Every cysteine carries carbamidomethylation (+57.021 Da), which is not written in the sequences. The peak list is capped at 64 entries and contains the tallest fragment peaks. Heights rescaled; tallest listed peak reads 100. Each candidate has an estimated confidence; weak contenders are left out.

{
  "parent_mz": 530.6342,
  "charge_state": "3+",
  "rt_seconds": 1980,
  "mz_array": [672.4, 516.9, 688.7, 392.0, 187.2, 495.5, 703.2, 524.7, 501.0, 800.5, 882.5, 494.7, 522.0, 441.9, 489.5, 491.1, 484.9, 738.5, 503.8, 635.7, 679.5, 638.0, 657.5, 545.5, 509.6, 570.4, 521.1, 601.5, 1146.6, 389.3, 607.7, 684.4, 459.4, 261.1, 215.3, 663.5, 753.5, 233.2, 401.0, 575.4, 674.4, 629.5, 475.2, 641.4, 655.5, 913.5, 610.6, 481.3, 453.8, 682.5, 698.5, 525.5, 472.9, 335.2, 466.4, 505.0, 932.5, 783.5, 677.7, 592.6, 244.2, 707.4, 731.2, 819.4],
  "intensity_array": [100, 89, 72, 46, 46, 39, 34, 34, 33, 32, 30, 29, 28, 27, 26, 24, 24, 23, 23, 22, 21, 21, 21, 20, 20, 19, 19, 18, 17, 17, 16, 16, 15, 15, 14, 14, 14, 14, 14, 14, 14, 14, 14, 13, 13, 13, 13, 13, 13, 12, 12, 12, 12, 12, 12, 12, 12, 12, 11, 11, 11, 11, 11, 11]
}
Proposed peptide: TITKTYPQSPKTPK (99%)
Modified residues: none | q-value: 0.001 | Protein: MAP7 domain-containing protein 2 isoform X1 (MAP7D2, A0ABM5FYB8) | Observed mass: 1588.881 Da | Residues whose order the peaks leave open: T1-I2, P7-Q8, P10-T12, P13-K14
Matched peaks: 244.2 (y2), 570.4 (y5), 657.5 (y6), 882.5 (y8), 441.9 (y8++), 1146.6 (y10), 638.0 (y11++), 688.7 (y12++), 215.3 (b2), 545.5 (b5), 187.2 (a2), 524.7 (precursor-H2O+++)

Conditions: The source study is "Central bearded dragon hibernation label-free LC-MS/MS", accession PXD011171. The sample material stems from Pogona vitticeps. Proteolysis was carried out with trypsin. Mass spectrometer used: Orbitrap Fusion Lumos. Fragments were measured at unit resolution, so match them within 0.5 m/z.